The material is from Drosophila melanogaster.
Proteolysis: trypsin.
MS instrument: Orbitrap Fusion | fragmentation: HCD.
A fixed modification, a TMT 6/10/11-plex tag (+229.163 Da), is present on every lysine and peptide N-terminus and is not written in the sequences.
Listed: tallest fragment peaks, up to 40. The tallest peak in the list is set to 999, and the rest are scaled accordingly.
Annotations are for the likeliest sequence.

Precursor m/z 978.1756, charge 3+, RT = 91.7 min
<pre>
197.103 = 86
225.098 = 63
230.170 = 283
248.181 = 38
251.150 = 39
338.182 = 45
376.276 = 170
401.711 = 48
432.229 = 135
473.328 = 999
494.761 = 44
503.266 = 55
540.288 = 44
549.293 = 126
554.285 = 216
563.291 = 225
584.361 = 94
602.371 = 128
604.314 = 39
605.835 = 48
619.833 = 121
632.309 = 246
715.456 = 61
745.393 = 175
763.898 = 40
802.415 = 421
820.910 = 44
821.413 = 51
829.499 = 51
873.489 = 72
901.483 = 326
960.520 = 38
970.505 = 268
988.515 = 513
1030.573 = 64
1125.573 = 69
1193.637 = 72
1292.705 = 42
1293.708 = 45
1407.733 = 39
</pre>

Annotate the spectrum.
internal-SH-CO (197.103); internal-SH (225.098); cleaved tag (230.170); internal-HL (251.150); internal-SHL (338.182); y1 (376.276); b2 (432.229); y2 (473.328); b3 (503.266); b9-H2O^2 (554.285); b9^2 (563.291); y3-H2O (584.361); y3 (602.371); a4 (604.314); b10^2 (619.833); b4 (632.309); y4 (715.456); b5 (745.393); b6 (802.415); b13^2 (820.910); b13^2 13C (821.413); y5 (829.499); a7 (873.489); b7 (901.483); a8 (960.520); b8-H2O (970.505); b8 (988.515); y7 (1030.573); b9 (1125.573); y8 (1193.637); y9 (1292.705); y9 13C (1293.708); y10 (1407.733)

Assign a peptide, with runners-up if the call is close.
{"SDAELGVSHLWTDVYSNNLEPK": "99%"}